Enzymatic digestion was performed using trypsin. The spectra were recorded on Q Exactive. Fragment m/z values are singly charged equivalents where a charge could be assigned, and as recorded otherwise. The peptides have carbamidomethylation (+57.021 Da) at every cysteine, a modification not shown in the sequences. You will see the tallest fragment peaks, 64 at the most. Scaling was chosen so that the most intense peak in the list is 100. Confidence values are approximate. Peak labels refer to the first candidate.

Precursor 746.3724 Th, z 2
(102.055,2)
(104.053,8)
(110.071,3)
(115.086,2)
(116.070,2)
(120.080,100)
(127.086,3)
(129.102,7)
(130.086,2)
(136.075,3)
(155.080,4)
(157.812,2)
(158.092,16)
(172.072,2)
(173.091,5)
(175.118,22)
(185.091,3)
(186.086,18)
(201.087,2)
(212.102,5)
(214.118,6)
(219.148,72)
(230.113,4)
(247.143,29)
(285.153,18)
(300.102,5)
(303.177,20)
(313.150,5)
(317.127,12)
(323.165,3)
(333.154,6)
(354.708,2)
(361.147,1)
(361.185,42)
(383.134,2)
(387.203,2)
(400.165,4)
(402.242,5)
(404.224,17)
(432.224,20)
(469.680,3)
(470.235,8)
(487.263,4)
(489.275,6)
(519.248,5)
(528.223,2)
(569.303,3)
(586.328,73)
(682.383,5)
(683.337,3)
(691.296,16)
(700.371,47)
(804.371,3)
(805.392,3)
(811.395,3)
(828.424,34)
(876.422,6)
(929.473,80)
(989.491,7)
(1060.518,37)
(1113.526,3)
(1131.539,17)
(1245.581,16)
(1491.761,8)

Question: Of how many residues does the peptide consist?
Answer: Length: 13 residues.

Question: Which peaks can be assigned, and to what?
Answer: [(175.118, "y1 +R"), (303.177, "y2 +Q"), (402.242, "y3 +V"), (489.275, "y4 +S"), (586.328, "y5 +P"), (700.371, "y6 +N"), (828.424, "y7 +Q"), (929.473, "y8 +T"), (1060.518, "y9 +M"), (1131.539, "y10 +A"), (1245.581, "y11 +N"), (247.143, "b2 +FV"), (361.185, "b3 +N"), (432.224, "b4 +A"), (158.092, "y1-NH3"), (569.303, "y5-NH3"), (683.337, "y6-NH3"), (811.395, "y7-NH3"), (1113.526, "y10-H2O"), (219.148, "a2"), (404.224, "a4"), (185.091, "int(PS)"), (186.086, "int(NA)"), (212.102, "int(NP)"), (214.118, "int(VN)"), (230.113, "int(TQ)"), (285.153, "int(VNA)"), (317.127, "int(NAM)"), (104.053, "immonium M"), (120.080, "immonium F")]

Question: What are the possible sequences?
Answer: FVNAMTQNPSVQR [99%]

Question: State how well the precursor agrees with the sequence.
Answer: The m/z calculates to 746.3723, so the error is +0.2 ppm.

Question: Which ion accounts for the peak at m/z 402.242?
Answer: mz=402.242; ion=y3; description=the last 3 residues (VQR), charge 1+